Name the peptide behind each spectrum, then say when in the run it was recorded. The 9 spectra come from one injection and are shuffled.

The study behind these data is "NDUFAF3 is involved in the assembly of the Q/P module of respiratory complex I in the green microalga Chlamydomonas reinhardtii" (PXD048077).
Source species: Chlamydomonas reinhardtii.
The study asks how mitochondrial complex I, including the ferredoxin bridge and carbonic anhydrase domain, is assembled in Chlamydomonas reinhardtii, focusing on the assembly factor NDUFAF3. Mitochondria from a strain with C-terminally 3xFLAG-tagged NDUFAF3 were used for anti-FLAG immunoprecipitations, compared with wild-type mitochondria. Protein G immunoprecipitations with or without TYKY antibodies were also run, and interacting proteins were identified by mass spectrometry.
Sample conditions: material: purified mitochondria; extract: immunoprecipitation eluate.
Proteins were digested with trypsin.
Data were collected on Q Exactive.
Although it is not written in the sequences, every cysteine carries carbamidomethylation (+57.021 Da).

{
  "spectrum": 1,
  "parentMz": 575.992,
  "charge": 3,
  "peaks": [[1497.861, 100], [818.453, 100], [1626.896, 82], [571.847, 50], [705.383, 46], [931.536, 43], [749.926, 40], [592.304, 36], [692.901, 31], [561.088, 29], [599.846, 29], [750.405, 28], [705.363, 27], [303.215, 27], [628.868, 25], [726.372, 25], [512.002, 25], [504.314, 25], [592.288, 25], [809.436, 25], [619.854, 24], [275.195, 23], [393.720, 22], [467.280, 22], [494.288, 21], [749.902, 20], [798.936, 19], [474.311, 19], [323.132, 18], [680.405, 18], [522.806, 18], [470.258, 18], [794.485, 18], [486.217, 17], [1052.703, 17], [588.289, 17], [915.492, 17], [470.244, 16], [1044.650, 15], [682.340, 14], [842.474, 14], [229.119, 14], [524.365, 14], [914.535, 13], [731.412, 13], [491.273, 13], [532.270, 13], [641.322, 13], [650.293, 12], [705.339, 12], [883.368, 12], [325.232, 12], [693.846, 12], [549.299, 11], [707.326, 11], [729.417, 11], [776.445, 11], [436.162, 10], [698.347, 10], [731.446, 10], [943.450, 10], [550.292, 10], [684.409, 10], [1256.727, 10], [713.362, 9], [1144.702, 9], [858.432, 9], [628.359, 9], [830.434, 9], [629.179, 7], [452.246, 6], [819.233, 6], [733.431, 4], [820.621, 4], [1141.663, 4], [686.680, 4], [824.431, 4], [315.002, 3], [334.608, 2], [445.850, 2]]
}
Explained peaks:
- 303.215: y2 +KR
- 592.288: y4 +CE
- 705.363: y5 +I
- 818.453: y6 +L
- 931.536: y7 +I
- 522.806: y8 2+ +L
- 1141.663: y9 +P
- 628.359: y10 2+ +N
- 1497.861: y12 +LE
- 1626.896: y13 +E
- 229.119: b2 +VE
- 682.340: b6
- 619.854: y10-NH3 2+
- 486.217: internal ELEN
Interpretation: VELENPLILICEKR
Probability: 0.99
Also possible: nothing close
Recorded at 46.9 min

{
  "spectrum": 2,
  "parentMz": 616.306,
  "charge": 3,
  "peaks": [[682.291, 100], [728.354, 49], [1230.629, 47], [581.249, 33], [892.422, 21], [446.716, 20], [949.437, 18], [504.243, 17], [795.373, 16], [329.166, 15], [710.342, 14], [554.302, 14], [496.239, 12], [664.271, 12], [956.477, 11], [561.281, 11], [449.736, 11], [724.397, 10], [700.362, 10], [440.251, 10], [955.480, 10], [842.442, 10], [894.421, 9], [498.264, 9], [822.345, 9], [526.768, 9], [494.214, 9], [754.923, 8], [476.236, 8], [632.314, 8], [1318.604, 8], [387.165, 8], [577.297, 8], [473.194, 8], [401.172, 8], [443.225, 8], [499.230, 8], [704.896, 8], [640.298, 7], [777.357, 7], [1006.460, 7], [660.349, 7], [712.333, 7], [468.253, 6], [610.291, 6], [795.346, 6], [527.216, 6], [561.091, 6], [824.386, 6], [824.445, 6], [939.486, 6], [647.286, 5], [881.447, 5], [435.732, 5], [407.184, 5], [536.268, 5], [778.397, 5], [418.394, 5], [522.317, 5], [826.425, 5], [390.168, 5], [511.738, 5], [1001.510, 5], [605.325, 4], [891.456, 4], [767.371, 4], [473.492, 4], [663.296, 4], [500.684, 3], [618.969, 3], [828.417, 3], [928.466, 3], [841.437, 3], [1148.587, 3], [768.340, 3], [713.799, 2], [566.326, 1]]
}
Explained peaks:
- 407.184: y4
- 494.214: y5 +S
- 581.249: y6 +S
- 682.291: y7 +T
- 795.373: y8 +I
- 892.422: y9 +P
- 446.716: y9 2+
- 949.437: y10 +G
- 1006.460: y11 +G
- 329.166: b6 2+
- 728.354: b7 +A
- 841.437: b8 +I
- 449.736: b9 2+ +G
- 955.480: b10 +G
- 526.768: b11 2+ +P
- 664.271: y7-H2O
- 777.357: y8-H2O
- 640.298: b6-NH3
- 710.342: b7-H2O
- 881.447: b9-NH3
- 1148.587: b12-NH3
- 700.362: a7
- 610.291: precursor-H2O 3+
- 956.477: b10 isotope
Interpretation: QKAEEAAIGGPITSSGGHH
Probability: 0.99
Also possible: nothing close
Recorded at 15.3 min

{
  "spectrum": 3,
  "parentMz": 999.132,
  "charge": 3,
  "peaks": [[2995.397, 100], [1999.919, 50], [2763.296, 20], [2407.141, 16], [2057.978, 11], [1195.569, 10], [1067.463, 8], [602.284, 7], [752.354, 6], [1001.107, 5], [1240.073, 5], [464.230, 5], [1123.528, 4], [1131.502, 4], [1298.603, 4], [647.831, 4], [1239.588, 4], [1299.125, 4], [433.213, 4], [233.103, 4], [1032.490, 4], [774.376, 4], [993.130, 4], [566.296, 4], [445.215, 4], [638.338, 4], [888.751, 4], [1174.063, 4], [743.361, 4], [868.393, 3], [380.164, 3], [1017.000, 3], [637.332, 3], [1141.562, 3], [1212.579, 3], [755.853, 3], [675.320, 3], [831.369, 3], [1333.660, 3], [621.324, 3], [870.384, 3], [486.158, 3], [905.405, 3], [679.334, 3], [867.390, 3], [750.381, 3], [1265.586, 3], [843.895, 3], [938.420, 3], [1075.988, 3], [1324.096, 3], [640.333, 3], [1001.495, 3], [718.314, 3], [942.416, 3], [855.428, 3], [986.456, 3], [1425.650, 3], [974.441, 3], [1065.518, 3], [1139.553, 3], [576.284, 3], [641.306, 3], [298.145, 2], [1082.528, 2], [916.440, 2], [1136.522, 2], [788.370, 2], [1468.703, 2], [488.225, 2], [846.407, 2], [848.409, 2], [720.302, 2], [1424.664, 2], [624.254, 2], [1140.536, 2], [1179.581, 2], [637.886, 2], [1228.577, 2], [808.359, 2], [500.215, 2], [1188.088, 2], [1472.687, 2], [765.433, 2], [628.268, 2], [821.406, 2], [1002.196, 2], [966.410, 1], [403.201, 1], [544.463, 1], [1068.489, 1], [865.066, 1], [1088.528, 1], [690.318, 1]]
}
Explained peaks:
- 566.296: y6
- 637.332: y7 +A
- 752.354: y8 +D
- 867.390: y9 +D
- 938.420: y10 +A
- 1067.463: y11 +E
- 1195.569: y12 +K
- 755.853: y15 2+ +SEV
- 1139.553: y21 2+
- 2407.141: y22 +E
- 1239.588: y23 2+ +A
- 888.751: y25 3+ +AD
- 2763.296: y26 +V
- 403.201: b4
- 718.314: b7 +DAE
- 846.407: b8 +K
- 743.361: b13 2+
- 2057.978: b18
- 1324.096: y25-NH3 2+
- 500.215: b5-H2O
- 690.318: a7
- 993.130: precursor-H2O 3+
- 2995.397: precursor
Interpretation: TMVADAEKSLEYFSEVKEADDAGAFGSK
Probability: 0.99
Also possible: nothing close
Recorded at 46.6 min

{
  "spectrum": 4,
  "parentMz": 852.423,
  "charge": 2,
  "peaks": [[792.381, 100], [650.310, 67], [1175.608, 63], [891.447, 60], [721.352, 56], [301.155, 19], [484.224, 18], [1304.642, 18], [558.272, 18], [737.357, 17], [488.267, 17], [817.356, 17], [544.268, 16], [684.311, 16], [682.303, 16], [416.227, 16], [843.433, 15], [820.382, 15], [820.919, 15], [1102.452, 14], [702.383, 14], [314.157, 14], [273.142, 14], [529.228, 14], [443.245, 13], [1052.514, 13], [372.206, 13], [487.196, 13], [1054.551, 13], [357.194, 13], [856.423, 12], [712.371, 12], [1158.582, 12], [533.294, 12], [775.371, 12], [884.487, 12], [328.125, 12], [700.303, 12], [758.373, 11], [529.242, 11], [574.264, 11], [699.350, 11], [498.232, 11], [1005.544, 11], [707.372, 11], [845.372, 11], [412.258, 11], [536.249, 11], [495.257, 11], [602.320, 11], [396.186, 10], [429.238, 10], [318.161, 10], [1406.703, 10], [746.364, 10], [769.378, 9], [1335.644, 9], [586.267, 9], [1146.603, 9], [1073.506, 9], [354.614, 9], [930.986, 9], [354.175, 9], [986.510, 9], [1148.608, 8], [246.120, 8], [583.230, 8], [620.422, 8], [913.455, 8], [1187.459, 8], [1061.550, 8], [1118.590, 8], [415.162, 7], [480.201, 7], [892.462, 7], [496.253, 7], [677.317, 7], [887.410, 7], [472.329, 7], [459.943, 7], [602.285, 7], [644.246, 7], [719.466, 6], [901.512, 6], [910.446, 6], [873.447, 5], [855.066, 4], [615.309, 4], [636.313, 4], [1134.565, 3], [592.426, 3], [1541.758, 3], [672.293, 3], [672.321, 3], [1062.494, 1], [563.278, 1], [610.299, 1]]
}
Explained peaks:
- 563.278: y5
- 650.310: y6 +S
- 721.352: y7 +A
- 792.381: y8 +A
- 891.447: y9 +V
- 1061.550: y11 +GI
- 1118.590: y12 +G
- 1175.608: y13 +G
- 1304.642: y14 +E
- 529.242: b5
- 586.267: b6 +G
- 700.303: b8 +GG
- 1054.551: b12
- 416.227: y4-H2O
- 775.371: y8-NH3
- 873.447: y9-H2O
- 986.510: y10-H2O
- 1158.582: y13-NH3
- 737.357: y15-NH3 2+
- 682.303: b8-H2O
Interpretation: VGGWEGGGIVAASEATSR
Probability: 0.99
Also possible: nothing close
Recorded at 31.0 min

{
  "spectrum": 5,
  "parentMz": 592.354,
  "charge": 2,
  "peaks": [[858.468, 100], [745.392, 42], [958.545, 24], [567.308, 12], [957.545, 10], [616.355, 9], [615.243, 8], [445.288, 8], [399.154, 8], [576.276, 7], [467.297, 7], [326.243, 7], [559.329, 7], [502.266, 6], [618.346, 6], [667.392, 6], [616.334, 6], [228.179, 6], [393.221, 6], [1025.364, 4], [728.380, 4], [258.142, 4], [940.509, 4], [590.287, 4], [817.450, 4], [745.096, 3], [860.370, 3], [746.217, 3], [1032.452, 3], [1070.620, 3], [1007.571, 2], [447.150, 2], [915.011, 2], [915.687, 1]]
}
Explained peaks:
- 559.329: y5
- 616.334: y6 +G
- 745.392: y7 +E
- 858.468: y8 +L
- 957.545: y9 +V
- 1070.620: y10 +L
- 326.243: b3 +LLV
- 940.509: y9-NH3
Interpretation: LLVLEGDGLVR
Probability: 0.99
Also possible: nothing close
Recorded at 40.3 min

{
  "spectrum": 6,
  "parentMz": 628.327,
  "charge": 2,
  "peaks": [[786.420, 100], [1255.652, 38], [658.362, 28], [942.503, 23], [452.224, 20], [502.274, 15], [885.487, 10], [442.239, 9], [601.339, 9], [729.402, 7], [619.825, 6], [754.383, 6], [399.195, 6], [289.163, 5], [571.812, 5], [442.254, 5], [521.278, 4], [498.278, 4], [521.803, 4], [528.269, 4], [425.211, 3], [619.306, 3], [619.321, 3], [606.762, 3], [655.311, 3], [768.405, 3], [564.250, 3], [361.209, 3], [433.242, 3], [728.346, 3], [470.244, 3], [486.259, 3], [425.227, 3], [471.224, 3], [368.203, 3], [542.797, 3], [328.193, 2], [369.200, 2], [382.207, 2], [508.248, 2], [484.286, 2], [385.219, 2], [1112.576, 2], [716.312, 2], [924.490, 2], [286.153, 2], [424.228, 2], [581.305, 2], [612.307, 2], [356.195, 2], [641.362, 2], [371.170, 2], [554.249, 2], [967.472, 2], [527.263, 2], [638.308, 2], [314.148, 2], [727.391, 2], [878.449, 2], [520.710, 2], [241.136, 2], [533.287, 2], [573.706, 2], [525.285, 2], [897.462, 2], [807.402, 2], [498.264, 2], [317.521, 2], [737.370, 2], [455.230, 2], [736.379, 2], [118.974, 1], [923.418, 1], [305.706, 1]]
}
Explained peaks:
- 289.163: y3 +GGR
- 502.274: y6 +AAA
- 601.339: y7 +V
- 658.362: y8 +G
- 729.402: y9 +A
- 786.420: y10 +G
- 885.487: y11 +V
- 942.503: y12 +G
- 314.148: b5
- 371.170: b6 +G
- 470.244: b7 +V
- 527.263: b8 +G
- 655.311: b10 +AG
- 754.383: b11 +V
- 452.224: b7-H2O
- 736.379: b11-H2O
- 807.402: b12-H2O
- 878.449: b13-H2O
- 286.153: a5
- 442.239: a7
- 619.321: precursor-H2O 2+
- 619.825: precursor-NH3 2+
- 1255.652: precursor
Interpretation: GGAGAGVGAGVAAAGGR
Probability: 0.99
Also possible: nothing close
Recorded at 14.8 min

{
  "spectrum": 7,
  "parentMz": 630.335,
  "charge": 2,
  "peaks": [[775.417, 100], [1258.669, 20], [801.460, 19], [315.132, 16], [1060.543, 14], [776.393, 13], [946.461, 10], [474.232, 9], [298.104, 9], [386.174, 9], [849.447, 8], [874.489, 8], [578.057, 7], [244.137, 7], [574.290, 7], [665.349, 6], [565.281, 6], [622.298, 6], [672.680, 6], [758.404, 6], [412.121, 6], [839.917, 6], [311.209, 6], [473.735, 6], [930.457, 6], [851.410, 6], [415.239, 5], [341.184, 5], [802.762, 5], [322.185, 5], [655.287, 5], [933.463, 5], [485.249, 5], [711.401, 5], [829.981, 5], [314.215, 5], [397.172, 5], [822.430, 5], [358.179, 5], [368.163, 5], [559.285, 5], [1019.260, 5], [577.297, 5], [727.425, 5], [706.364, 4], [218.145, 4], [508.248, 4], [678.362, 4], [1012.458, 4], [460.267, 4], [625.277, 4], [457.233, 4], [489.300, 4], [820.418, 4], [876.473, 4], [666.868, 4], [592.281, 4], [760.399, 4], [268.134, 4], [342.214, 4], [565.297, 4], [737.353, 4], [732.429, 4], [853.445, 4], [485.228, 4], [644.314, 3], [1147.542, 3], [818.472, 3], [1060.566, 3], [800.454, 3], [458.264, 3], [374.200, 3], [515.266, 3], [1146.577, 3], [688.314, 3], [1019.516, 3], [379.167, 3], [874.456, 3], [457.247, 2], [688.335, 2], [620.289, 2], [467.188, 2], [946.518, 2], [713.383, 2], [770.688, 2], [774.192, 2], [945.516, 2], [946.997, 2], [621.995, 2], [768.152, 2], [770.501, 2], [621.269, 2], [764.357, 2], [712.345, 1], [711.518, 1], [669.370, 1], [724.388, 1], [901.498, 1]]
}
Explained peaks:
- 508.248: y4
- 565.281: y5 +G
- 678.362: y6 +I
- 775.417: y7 +P
- 874.489: y8 +V
- 945.516: y9 +A
- 1060.543: y10 +D
- 315.132: b3 +AQD
- 386.174: b4 +A
- 485.228: b5 +V
- 853.445: b9
- 298.104: b3-NH3
- 368.163: b4-H2O
- 946.518: y9 isotope
Interpretation: AQDAVPIGTMTR
Probability: 0.90
Also possible: nothing close
Recorded at 24.4 min

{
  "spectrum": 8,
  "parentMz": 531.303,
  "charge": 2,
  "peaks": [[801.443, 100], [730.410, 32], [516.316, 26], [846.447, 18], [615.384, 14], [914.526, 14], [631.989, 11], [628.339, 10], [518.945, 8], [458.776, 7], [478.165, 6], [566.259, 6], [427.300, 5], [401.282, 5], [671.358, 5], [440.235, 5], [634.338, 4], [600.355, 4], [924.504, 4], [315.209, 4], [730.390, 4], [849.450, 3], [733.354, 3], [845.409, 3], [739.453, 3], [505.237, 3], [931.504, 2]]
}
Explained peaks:
- 401.282: y3 +LLR
- 516.316: y4 +D
- 615.384: y5 +V
- 730.410: y6 +D
- 801.443: y7 +A
- 914.526: y8 +L
Interpretation: FLADVDLLR
Probability: 0.99
Also possible: nothing close
Recorded at 43.1 min

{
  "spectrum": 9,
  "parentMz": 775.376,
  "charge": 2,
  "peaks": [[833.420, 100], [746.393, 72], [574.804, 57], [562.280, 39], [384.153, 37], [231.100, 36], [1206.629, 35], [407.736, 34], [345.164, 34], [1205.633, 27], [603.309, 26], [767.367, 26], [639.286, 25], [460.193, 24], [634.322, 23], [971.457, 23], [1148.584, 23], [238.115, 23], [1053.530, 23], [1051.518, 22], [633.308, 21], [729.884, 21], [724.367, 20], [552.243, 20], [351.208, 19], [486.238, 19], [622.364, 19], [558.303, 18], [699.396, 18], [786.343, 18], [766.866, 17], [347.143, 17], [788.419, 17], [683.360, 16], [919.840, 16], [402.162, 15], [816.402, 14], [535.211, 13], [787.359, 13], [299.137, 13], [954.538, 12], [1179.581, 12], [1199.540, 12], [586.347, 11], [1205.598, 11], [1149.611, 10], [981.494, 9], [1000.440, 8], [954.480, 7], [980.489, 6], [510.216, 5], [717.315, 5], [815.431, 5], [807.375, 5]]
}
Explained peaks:
- 562.280: y4
- 633.308: y5 +A
- 746.393: y6 +L
- 833.420: y7 +S
- 980.489: y8 +F
- 1051.518: y9 +A
- 1148.584: y10 +P
- 574.804: y10 2+
- 1205.598: y11 +G
- 603.309: y11 2+
- 402.162: b4
- 717.315: b7 +PAF
- 815.431: y7-H2O
- 816.402: y7-NH3
- 384.153: b4-H2O
- 552.243: b6-H2O
- 786.343: b8-H2O
- 971.457: b10-NH3
- 766.866: precursor-NH3 2+
- 767.367: precursor-NH3 2+ isotope
Interpretation: ESQGPAFSLANCLR
Probability: 0.99
Also possible: nothing close
Recorded at 37.4 min